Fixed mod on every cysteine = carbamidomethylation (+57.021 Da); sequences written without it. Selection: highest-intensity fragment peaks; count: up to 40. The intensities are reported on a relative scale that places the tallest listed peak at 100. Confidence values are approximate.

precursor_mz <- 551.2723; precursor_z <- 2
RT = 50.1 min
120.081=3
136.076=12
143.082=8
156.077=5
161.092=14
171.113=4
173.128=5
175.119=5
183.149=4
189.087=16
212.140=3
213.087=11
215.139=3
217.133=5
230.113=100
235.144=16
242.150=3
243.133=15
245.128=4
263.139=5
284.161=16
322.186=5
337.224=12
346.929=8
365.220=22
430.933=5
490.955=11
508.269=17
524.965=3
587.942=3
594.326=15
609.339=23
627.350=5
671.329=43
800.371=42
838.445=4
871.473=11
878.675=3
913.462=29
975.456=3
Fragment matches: y1 +R = 175.119 | y2 +F = 322.186 | y3 +W = 508.269 | y4 +Y = 671.329 | y5 +E = 800.371 | y6 +I = 913.462 | b2 +TS = 189.087 | b3-H2O = 284.161 | a2 = 161.092 | imm. F = 120.081 | imm. Y = 136.076
Interpretation: TSIEYWFR (prob. 99%)
Mods: none; Molecular formula: C53H72N12O14; Share of listed intensity explained: 39%

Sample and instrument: This sample is of Homo sapiens origin. The fragmentation method was HCD.